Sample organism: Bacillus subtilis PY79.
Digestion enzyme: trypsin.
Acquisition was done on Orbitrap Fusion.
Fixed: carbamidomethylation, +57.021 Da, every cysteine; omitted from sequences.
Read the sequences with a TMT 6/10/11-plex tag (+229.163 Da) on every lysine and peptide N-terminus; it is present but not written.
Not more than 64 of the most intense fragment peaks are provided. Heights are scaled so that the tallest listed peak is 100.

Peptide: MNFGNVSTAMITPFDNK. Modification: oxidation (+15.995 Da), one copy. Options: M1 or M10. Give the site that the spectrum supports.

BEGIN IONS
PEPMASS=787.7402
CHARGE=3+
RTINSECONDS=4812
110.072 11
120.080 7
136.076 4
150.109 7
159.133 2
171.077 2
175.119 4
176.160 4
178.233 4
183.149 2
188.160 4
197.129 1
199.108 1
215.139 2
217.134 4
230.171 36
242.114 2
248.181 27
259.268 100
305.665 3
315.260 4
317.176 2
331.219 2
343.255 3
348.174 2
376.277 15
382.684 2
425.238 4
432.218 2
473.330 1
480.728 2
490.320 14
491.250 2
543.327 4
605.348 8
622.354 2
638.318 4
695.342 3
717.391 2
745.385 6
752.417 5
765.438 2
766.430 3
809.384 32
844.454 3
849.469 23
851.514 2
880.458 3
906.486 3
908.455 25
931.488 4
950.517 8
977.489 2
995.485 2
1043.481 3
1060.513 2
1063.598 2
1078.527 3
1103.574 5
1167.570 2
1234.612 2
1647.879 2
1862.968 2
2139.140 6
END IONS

The modified residue is M1: M[Oxidation]NFGNVSTAMITPFDNK. Agreement with b3 at 638.318, b5 at 809.384 and b6 at 908.455 is found for M1 but not for M10.

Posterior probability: 99%
Assigned peaks: imm. F = 120.080; tag ion = 230.171; y1 = 376.277; y5(2+) = 425.238; y2 = 490.320; b2 = 491.250; y3 = 605.348; b3 = 638.318; b4 = 695.342; b5-64 = 745.385; y4 = 752.417; b5 = 809.384; b6-64 = 844.454; y5 = 849.469; a6 = 880.458; b6 = 908.455; b7-64 = 931.488; y6 = 950.517; b7 = 995.485; y7 = 1063.598; b8-18 = 1078.527; b9-64 = 1103.574; b9 = 1167.570; b10-64 = 1234.612